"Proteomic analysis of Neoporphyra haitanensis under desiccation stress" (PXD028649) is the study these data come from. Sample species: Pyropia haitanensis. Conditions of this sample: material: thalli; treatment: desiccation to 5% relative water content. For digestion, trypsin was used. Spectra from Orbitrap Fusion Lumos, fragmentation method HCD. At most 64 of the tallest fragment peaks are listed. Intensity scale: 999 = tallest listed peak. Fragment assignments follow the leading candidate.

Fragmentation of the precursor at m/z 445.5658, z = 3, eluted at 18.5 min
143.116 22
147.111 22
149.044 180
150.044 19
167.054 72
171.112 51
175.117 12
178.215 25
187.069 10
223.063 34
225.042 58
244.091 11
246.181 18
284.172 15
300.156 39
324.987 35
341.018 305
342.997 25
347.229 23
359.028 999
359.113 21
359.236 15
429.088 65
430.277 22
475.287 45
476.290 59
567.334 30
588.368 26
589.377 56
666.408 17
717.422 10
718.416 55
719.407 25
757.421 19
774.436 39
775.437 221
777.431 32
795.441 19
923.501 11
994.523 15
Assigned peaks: 175.117 -> y1+ | 284.172 -> y5++ | 359.236 -> y3+ | 430.277 -> y4+ | 567.334 -> y5+ | 666.408 -> y6+ | 777.431 -> y7-H2O+ | 795.441 -> y7+ | 923.501 -> y8+ | 994.523 -> y9+
Suggested sequence: PDQAQEVHAALR (90%)
PTMs: none; Theoretical neutral mass: 1333.6739 Da; Precursor error: +1.3 ppm; Bonds covered: 8 of 11; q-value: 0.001; Precursor neutral mass: 1333.676 Da; Cleavage: one end was not made by the enzyme